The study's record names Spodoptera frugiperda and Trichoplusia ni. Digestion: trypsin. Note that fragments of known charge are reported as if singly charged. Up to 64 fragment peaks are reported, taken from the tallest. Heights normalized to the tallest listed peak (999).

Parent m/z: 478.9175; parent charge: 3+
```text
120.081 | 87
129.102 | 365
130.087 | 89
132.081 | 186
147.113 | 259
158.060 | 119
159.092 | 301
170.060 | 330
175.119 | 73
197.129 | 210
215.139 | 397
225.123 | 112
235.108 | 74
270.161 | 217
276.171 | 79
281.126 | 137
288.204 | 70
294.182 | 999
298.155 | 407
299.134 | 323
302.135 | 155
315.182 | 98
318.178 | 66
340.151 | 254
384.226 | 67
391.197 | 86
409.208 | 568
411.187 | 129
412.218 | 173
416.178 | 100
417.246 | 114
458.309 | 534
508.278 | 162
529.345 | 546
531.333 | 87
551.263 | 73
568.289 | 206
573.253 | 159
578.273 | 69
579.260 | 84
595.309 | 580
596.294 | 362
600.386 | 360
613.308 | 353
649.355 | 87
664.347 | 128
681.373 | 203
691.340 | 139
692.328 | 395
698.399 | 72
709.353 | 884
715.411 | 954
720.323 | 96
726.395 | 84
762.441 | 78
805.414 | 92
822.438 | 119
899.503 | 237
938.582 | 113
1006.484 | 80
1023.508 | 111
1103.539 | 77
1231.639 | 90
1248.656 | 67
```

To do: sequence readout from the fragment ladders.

The 3+ precursor ion, m/z 478.9175, has neutral mass 1433.731 Da.

The y series is read from the C-terminus and starts from water plus a proton (19.018):
y1 147.113: +128.095 = K
y2 294.182: +147.069 = F
y3 409.208: +115.026 = D
y4 508.278: +99.070 = V
y5 595.309: +87.031 = S
y6 709.353: +114.044 = N
y7 822.438: +113.085 = L/I
y9 1023.508: +201.070 = tentatively N + S, order unknown
y11 1248.656: +225.148 = tentatively K + P, order unknown
Delta mass, final y ion to intact peptide (MH+): 186.08 = W

The b ions, taken from the N-terminus, build up from a proton (1.007):
b2 315.182: +314.175 = tentatively K + W, order unknown
b? 613.308: +298.126 = a gap (residues unknown)
b? 726.395: +113.087 = L/I

From b 315.182, y 1248.656 and the neutral mass: 128.09 = K
From b 315.182, y 1023.508 and the neutral mass: 97.06 = P

Sequence with mass gaps: WKP[201.070 Da]LNSVDFK. L = Leu or Ile.

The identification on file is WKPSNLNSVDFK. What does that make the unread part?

Gap 201.070 -> SN (201.075)
The peptide's calculated mass is 1433.730 Da.

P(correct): 99%
Peak labels: imm F = 120.081; y1-H2O = 129.102; y1-NH3 = 130.087; y1 = 147.113; imm W = 159.092; y2-H2O = 276.171; PSN-H2O internal = 281.126; y2 = 294.182; y5++ = 298.155; PSN internal = 299.134; SVD internal = 302.135; b2 = 315.182; y3-H2O = 391.197; y3 = 409.208; PSNL internal = 412.218; NSVD internal = 416.178; y4 = 508.278; y5 = 595.309; b5 = 613.308; y6-H2O = 691.340; y6-NH3 = 692.328; a6 = 698.399; y6 = 709.353; b6 = 726.395; y7-NH3 = 805.414; y7 = 822.438; y9-NH3 = 1006.484; y9 = 1023.508; y10-NH3 = 1103.539; y11-NH3 = 1231.639; y11 = 1248.656